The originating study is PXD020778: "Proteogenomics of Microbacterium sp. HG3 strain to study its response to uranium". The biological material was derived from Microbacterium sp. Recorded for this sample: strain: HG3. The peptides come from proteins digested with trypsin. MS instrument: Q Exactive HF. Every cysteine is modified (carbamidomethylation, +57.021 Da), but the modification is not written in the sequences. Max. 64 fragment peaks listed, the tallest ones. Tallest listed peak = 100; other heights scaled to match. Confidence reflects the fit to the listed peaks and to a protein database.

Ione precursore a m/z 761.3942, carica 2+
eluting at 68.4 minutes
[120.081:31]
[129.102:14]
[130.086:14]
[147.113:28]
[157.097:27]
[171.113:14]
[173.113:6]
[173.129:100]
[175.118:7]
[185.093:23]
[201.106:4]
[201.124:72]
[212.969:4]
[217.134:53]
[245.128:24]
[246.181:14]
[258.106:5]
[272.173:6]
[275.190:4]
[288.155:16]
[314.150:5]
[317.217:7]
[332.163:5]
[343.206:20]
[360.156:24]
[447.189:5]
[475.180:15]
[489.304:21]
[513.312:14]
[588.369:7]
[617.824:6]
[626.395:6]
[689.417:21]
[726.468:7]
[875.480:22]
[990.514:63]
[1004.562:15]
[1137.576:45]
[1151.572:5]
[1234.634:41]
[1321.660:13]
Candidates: {"SLSPFDDATVTAAVK": "secure, 99%"}
PTMs: none | Calculated mass: 1520.7722 Da | Share of listed intensity explained: 86% | Bond coverage: 11 of 14 | Neutral mass: 1520.774 Da
Peak annotations:
y1 +K 147.113
y2 +V 246.181
y3 +A 317.217
y5 +TA 489.304
y6 +V 588.369
y7 +T 689.417
y9 +DA 875.480
y10 +D 990.514
y11 +F 1137.576
y12 +P 1234.634
y12(2+) 617.824
y13 +S 1321.660
b2 +SL 201.124
b3 +S 288.155
y1-18 129.102
y1-17 130.086
a2 173.129
SP-28 internal 157.097
AV internal 171.113
SP internal 185.093
PF-28 internal 217.134
PF internal 245.128
PFD internal 360.156
SPFD internal 447.189
PFDD internal 475.180
imm F 120.081